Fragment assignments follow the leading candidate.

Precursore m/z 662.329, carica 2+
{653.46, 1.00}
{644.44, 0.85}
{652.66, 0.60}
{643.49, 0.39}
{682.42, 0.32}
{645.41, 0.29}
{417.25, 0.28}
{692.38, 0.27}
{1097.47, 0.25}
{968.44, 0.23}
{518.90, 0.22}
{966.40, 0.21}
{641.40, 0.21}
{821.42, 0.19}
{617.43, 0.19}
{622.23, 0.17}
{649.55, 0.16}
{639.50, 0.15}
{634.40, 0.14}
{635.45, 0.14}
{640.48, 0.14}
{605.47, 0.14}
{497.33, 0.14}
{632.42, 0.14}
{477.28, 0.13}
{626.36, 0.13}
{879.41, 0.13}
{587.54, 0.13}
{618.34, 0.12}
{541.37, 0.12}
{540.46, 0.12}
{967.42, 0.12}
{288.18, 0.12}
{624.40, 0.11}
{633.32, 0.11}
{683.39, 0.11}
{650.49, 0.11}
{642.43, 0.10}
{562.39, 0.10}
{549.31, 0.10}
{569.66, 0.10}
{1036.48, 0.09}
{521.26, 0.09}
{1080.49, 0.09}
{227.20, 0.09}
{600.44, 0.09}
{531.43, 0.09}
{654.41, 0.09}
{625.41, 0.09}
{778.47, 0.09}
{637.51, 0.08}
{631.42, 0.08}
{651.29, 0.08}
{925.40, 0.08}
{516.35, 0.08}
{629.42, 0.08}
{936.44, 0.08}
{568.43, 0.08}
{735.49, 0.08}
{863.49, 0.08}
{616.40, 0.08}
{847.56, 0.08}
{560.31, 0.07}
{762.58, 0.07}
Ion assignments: 477.28 -> y4, 605.47 -> y5, 692.38 -> y6, 821.42 -> y7, 968.44 -> y8, 1097.47 -> y9, 549.31 -> y9^2, 227.20 -> b2, 632.42 -> b5, 847.56 -> b7, 1080.49 -> y9-NH3, 653.46 -> parent-H2O^2
Call: ILEFESQTNSR (near certain)
Elemental formula: C56H90N16O21 | Theoretical neutral mass: 1322.6466 Da | Explained intensity: 25% | Backbone bonds with an ion: 6 of 10 | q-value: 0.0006

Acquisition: The sample material stems from Magallana gigas. Recorded for this sample: material: gill mitochondria; extract: phosphoprotein-enriched mitochondrial proteins. Enzyme: trypsin. Fragment m/z values are accurate only to about 0.5.